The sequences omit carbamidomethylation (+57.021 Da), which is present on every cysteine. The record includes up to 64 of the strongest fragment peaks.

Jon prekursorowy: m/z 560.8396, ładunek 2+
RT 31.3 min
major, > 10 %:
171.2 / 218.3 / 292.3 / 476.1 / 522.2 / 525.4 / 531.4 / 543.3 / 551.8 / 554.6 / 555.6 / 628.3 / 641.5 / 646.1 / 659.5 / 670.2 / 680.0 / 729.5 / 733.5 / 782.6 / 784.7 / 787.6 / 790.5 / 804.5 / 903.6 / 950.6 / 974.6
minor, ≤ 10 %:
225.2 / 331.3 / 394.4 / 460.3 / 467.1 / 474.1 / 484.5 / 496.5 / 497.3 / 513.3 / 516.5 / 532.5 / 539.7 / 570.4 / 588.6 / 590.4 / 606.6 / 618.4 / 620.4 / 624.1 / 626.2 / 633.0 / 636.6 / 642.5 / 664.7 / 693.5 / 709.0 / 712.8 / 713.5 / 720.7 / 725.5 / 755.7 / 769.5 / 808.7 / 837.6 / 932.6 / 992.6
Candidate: AVYKKAELAK
P(correct): 99%
Elemental formula: C52H89N13O14
Monoisotopic mass: 1119.6652 Da
Intensity explained: 52%
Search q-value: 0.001
Measured neutral mass: 1119.665 Da
Fragment assignments: 171.2 b2, 218.3 y2, 331.3 y3, 394.4 y7++, 460.3 y4, 476.1 y8++, 525.4 y9++, 531.4 y5, 532.5 y5 isotope, 551.8 parent-H2O++, 590.4 b5, 641.5 y6-H2O, 659.5 y6, 769.5 y7-H2O, 787.6 y7, 790.5 b7, 903.6 b8, 932.6 y8-H2O, 950.6 y8, 974.6 b9

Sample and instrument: The sample under study is from Pogona vitticeps. The digestion used trypsin. Which instrument? Orbitrap Fusion Lumos. Expect fragment mass errors of up to 0.5 m/z.